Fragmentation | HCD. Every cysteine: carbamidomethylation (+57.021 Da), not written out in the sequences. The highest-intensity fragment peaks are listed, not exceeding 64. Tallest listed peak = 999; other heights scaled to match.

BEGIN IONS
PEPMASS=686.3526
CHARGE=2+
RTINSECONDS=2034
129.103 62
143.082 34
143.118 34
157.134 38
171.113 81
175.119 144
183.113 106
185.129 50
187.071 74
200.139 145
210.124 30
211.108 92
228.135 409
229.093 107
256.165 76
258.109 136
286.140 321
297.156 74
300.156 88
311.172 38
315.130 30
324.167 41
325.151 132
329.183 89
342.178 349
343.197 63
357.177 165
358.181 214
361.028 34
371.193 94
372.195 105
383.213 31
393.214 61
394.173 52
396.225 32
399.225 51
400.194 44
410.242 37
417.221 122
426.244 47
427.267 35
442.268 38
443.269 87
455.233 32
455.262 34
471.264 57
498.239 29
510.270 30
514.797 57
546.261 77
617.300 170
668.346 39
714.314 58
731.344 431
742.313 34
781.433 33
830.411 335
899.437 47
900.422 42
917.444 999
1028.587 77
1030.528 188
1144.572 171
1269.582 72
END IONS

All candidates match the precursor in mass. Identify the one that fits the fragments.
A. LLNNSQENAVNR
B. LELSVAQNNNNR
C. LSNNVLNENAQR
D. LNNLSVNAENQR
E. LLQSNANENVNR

Answer: D, LNNLSVNAENQR. Match counts for b and y ions: 4 for A, 1 for B, 3 for C, 12 for D and 2 for E.

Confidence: 99%
Ion assignments: y(8) 917.44, y(6) 731.34, b(2) 228.14, b(3) 342.18, y(7) 830.41, y(9) 1030.53, y(10) 1144.57, y(5) 617.30, a(2) 200.14, y(1) 175.12, b(3)-NH3 325.15, y(3) 417.22, int. NN 229.09, b(2)-NH3 211.11, y(4) 546.26, y(6)-NH3 714.31, y(8)-H2O 899.44, y(3)-NH3 400.19, y(8)-NH3 900.42, b(3)-H2O 324.17, a(4) 427.27, b(4) 455.26, b(2)-H2O 210.12, int. NAE 315.13